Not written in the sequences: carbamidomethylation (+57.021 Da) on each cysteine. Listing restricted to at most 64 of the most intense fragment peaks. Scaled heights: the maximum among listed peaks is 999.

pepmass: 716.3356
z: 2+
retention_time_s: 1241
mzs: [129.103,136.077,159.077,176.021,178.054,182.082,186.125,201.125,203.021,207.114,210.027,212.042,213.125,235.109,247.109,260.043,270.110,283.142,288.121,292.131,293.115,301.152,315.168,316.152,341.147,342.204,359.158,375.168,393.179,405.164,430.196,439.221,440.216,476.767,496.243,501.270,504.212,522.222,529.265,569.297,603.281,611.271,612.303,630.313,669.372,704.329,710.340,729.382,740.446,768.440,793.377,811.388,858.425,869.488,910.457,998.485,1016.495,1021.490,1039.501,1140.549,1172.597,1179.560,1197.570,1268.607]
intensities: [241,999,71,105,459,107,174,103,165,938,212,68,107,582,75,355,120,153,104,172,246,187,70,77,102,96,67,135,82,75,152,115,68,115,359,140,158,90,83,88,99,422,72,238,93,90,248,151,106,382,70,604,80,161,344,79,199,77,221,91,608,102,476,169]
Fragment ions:
* 182.082 = y1
* 439.221 = y3
* 496.243 = y4
* 611.271 = y5
* 710.340 = y6
* 811.388 = y7
* 910.457 = y8
* 1039.501 = y9
* 1140.549 = y10
* 1197.570 = y11
* 1268.607 = y12
* 235.109 = b2
* 292.131 = b3
* 393.179 = b4
* 522.222 = b5
* 293.115 = y2-H2O
* 793.377 = y7-H2O
* 1021.490 = y9-H2O
* 1179.560 = y11-H2O
* 375.168 = b4-H2O
* 504.212 = b5-H2O
* 603.281 = b6-H2O
* 704.329 = b7-H2O
* 207.114 = a2
* 159.077 = internal-GT
* 186.125 = internal-GK
* 201.125 = internal-VT
* 270.110 = internal-GTE-H2O
* 288.121 = internal-GTE
* 301.152 = internal-DGK
* 315.168 = internal-GKE
* 316.152 = internal-TVD
* 359.158 = internal-AGTE
* 430.196 = internal-DGKE
* 136.077 = immonium Y
Candidate sequences:
1) YAGTEVTVDGKEY	very high
Formula: C63H94N14O24 | Monoisotopic mass: 1430.6565 Da | Precursor error: +0.1 ppm | Explained intensity: 62% | Bond coverage: 11 of 12 | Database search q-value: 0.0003 | Organism: Kuenenia stuttgartiensis | Neutral mass: 1430.657 Da | Peptide ends: one end was not made by the enzyme | Order not shown by the fragments: K11-E12

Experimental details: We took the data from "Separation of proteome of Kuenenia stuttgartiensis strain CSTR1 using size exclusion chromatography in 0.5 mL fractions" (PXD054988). The sample was taken from Candidatus Kuenenia stuttgartensis. Sample details: run type: fraction series; strain: CSTR1; material: cell extract; extract: size exclusion fraction F17 (0.5 mL); fraction: F17. For digestion, trypsin was used. Which instrument and fragmentation? Orbitrap Fusion and HCD.